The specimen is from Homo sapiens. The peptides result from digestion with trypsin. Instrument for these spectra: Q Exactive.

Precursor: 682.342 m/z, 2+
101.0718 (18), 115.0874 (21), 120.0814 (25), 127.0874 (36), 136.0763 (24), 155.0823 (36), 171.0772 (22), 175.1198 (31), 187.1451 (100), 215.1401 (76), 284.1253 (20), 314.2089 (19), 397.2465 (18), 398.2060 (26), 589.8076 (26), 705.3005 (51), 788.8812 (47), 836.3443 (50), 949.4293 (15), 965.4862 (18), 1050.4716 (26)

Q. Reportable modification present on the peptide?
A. Modified: yes (deamidation on Q8 and carbamidomethylation on C11).

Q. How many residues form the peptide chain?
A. Residues: 12.

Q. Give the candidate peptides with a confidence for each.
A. TLVTIMPQ[Deamidated]GSC[Carbamidomethyl]R
Probability: 90%

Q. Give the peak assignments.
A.
175.12: y1
705.30: y6
836.34: y7
949.43: y8
1050.47: y9
215.14: b2
314.21: b3
397.25: b4-H2O
187.15: a2
284.13: int(PQ[Deamidated]G)

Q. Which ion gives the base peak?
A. What appears at m/z 187.1451 is a2, namely the first 2 residues (TL), charge 1+, minus CO.